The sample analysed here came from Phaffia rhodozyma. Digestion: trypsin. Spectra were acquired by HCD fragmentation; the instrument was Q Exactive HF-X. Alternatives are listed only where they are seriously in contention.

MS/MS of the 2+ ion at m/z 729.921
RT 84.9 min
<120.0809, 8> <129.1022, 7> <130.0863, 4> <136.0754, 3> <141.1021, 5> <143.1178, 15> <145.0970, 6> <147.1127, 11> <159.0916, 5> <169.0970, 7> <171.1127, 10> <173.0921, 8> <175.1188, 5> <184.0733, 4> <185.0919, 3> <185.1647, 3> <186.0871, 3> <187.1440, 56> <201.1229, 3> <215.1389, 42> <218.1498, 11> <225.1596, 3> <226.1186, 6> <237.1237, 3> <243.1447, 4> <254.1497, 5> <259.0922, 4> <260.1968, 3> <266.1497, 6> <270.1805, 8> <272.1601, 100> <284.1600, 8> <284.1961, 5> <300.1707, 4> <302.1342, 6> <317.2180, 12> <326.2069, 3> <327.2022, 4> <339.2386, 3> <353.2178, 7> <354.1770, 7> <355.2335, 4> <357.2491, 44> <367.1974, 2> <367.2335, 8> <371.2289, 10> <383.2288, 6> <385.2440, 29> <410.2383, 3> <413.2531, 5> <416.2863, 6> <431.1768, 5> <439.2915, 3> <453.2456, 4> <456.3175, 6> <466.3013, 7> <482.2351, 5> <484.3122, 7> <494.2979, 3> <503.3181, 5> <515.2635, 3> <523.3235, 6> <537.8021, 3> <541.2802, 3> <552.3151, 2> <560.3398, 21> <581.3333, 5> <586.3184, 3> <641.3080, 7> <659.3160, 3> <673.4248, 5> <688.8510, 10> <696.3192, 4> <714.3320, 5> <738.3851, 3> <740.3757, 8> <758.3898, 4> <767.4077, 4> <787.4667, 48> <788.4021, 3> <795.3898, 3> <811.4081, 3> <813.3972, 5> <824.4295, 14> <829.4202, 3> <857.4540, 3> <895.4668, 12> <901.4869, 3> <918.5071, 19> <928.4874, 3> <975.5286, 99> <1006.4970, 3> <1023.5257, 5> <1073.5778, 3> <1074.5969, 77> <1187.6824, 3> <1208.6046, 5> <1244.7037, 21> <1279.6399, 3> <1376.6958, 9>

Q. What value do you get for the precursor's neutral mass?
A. 1457.827 Da; that is (m/z − 1.00728) times 2.

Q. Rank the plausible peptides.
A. TLGIVGMGGIGSVVAK (almost certain, 99%)

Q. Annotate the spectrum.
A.
147.11  y1
218.15  y2
317.22  y3
416.29  y4
503.32  y5
560.34  y6
673.42  y7
787.47  y9
918.51  y10
975.53  y11
1074.60  y12
537.80  y12 2+
1187.68  y13
1244.70  y14
215.14  b2
272.16  b3
385.24  b4
484.31  b5
129.10  y1-H2O
130.09  y1-NH3
201.12  y2-NH3
901.49  y10-NH3
254.15  b3-H2O
367.23  b4-H2O
466.30  b5-H2O
523.32  b6-H2O
187.14  a2
357.25  a4
456.32  a5
143.12  internal LG-CO
171.11  internal LG
270.18  internal GIV
284.20  internal LGI
327.20  internal GIVG

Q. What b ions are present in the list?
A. b2, b3, b4 and b5.

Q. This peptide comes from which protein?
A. 2-hydroxyacid dehydrogenase (A0A0F7SIV3), residues 157 to 172.

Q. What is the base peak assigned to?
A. mz=272.1601; ion=b3; description=the first 3 residues (TLG), charge 1+

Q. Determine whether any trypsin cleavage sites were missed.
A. Missed cleavages: none.